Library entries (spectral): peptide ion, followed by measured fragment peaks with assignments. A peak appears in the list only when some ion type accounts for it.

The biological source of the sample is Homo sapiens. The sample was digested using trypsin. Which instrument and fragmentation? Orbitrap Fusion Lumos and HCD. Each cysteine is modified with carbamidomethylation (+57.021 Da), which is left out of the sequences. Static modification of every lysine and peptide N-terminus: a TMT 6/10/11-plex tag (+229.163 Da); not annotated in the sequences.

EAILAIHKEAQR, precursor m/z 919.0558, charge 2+
175.118 26 y1
230.170 41 intact tag
331.217 22 a1
359.212 49 b1
374.216 27 y3
402.254 11 a2
430.250 58 b2
503.254 10 y4
515.338 12 a3
543.334 50 b3
647.892 11 y9++
656.419 47 b4
727.455 49 b5
732.451 10 b9++
739.952 28 y11++
767.968 7 b10++
831.997 12 b11++
843.494 8 y5-NH3
860.513 15 y5
910.050 25 p-H2O++
910.543 100 p-NH3++
980.555 13 y6-NH3
997.572 40 y6
1110.656 30 y7
1181.694 58 y8
1277.760 8 y9-NH3
1294.774 48 y9
1407.863 15 y10
1463.898 12 b9
1478.899 24 y11
How sure: very high, 99%

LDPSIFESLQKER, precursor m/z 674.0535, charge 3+
120.080 9 imm. F
175.119 13 y1
185.092 2 internal-PS
230.170 20 intact tag
277.119 3 internal-FE
304.161 2 y2
315.260 6 a1
343.255 8 b1
451.777 3 y5++
458.282 60 b2
495.302 16 y6++
624.355 5 b4-H2O
633.357 5 y8++
642.365 13 b4
644.397 4 y3-NH3
661.421 2 y3
668.051 11 p-H2O+++
689.895 2 y9++
727.456 4 a5
733.415 3 y10++
755.448 20 b5
772.449 6 y4-NH3
772.935 4 y11-H2O++
781.940 100 y11++
789.477 3 y4
830.951 2 y12-NH3++
839.455 13 y12++
858.996 3 b11++
885.528 2 y5-NH3
902.532 7 b6
923.517 11 b12++
972.562 4 y6-NH3
989.591 7 y6
1031.562 8 b7
1100.579 3 b8-H2O
1101.599 3 y7-NH3
1118.623 8 y7
1248.672 2 y8-NH3
1265.702 9 y8
How sure: very high, 99%

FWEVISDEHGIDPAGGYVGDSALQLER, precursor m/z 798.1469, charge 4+
110.071 7 imm. H
120.080 3 imm. F
136.075 55 imm. Y
175.118 13 y1
230.170 10 intact tag
242.149 3 internal-LQ
272.124 3 internal-VGD
283.140 4 internal-PAGG
304.161 6 y2
377.239 5 b1
417.246 9 y3
423.201 3 internal-HGID
528.280 4 y4-NH3
545.304 13 y4
563.317 3 b2
658.390 19 y5
686.842 12 b9++
692.361 14 b3
715.351 28 b10++
729.425 15 y6
771.892 13 b11++
791.429 15 b4
816.456 28 y7
820.405 8 b12-H2O++
829.406 100 b12++
877.933 4 b13++
913.454 10 b14++
931.483 15 y8
941.963 7 b15++
970.475 48 b16++
988.504 85 y9
991.537 3 b6
1052.002 16 b17++
1087.573 16 y10
1106.570 15 b7
1235.612 14 b8
1372.662 3 b9
How sure: very high, 99%

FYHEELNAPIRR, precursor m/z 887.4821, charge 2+
175.118 60 y1
230.169 52 intact tag
349.243 17 a1
377.239 28 b1
512.305 12 a2
540.300 23 b2
581.790 9 b7++
677.357 9 b3
709.400 10 y6-NH3
800.427 20 b11++
806.403 19 b4
878.478 20 p-H2O++
878.967 100 p-NH3++
935.437 16 b5
968.572 11 y8
1162.568 16 b7
1233.592 15 b8
1599.828 16 b11
How sure: very high, 99%

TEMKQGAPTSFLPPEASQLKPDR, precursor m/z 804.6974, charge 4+
120.080 32 imm. F
175.119 50 y1
230.170 78 intact tag
387.199 14 y3
460.252 14 b2
474.788 12 b4++
567.324 34 b6++
572.330 12 y8++
602.843 65 b7++
685.384 28 y10++
701.892 39 b9++
725.402 17 y11-NH3++
733.913 95 y11++
734.414 100 y11++ 13C
736.403 32 b10-H2O++
744.449 14 y4
745.409 59 b10++
809.937 13 b11-H2O++
810.426 17 b11-NH3++
818.939 56 b11++
875.490 36 b12++
1006.554 18 y16++
1369.760 28 y10
1466.811 38 y11
1467.819 44 y11 13C
How sure: very high, 99%